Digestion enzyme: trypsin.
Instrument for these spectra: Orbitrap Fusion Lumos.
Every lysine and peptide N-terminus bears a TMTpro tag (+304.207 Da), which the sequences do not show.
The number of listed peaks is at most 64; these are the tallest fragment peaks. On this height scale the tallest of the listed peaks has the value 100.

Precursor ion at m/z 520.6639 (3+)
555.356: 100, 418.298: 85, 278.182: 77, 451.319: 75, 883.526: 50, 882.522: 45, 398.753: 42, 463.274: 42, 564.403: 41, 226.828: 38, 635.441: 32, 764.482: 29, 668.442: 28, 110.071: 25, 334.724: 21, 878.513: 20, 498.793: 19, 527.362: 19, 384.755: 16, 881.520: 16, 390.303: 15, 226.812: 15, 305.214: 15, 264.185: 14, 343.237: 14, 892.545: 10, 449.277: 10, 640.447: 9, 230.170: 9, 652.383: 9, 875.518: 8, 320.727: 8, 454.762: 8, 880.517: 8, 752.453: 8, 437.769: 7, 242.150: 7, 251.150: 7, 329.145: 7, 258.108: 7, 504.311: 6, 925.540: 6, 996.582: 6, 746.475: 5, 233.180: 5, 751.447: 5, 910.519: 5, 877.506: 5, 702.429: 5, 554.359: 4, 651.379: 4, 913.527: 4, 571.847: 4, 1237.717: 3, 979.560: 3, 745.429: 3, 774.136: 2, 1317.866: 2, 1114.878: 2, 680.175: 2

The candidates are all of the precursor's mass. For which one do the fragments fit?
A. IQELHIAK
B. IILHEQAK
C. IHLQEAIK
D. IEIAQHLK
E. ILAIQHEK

C, namely IHLQEAIK. Matching b and y ions: 6 for A, 3 for B, 16 for C, 6 for D and 3 for E.

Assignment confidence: very strong, 99%
Peak annotations: 110.071 (imm H), 242.150 (int LQ), 251.150 (int HL), 258.108 (int QE), 278.182 (b2++), 305.214 (cleaved tag), 329.145 (int QEA), 334.724 (b3++), 390.303 (a1+), 398.753 (b4++), 418.298 (b1+), 437.769 (y5-H2O++), 451.319 (y1+), 454.762 (b5-NH3++), 463.274 (b5++), 498.793 (b6++), 527.362 (a2+), 555.356 (b2+), 564.403 (y2+), 571.847 (y7++), 635.441 (y3+), 640.447 (a3+), 668.442 (b3+), 746.475 (y4-H2O+), 764.482 (y4+), 875.518 (y5-NH3+), 892.545 (y5+), 925.540 (b5+), 979.560 (b6-NH3+), 996.582 (b6+)